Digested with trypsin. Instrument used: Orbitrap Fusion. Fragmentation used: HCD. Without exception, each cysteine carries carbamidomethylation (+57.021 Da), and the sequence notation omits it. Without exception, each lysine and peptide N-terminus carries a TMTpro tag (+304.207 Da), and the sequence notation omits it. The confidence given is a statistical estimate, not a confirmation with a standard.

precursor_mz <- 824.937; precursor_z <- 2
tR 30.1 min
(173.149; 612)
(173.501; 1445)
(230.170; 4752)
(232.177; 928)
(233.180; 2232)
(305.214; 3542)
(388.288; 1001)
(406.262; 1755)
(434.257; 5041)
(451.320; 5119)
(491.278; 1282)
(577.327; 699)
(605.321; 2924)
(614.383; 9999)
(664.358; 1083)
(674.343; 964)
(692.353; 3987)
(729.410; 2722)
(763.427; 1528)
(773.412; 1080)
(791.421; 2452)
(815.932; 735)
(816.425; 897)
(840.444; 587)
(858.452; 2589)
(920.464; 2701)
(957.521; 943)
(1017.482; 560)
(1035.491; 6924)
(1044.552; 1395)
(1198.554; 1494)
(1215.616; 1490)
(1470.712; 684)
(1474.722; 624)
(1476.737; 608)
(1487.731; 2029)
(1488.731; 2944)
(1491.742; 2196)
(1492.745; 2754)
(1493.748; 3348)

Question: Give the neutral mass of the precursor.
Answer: 1647.859 Da, the result of (m/z minus 1.00728) times 2.

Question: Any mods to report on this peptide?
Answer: No, nothing to report.

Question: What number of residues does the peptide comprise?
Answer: Residues: 9.

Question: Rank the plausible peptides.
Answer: EGNSVEDYK - very high

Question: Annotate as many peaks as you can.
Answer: 451.320 -> y1 | 614.383 -> y2 | 729.410 -> y3 | 858.452 -> y4 | 957.521 -> y5 | 1044.552 -> y6 | 1215.616 -> y8 | 434.257 -> b1 | 491.278 -> b2 | 605.321 -> b3 | 692.353 -> b4 | 791.421 -> b5 | 920.464 -> b6 | 1035.491 -> b7 | 1198.554 -> b8 | 840.444 -> y4-18 | 674.343 -> b4-18 | 773.412 -> b5-18 | 1017.482 -> b7-18 | 406.262 -> a1 | 577.327 -> a3 | 664.358 -> a4 | 763.427 -> a5 | 815.932 -> precursor-18^2+ | 816.425 -> precursor-17^2+ | 305.214 -> whole tag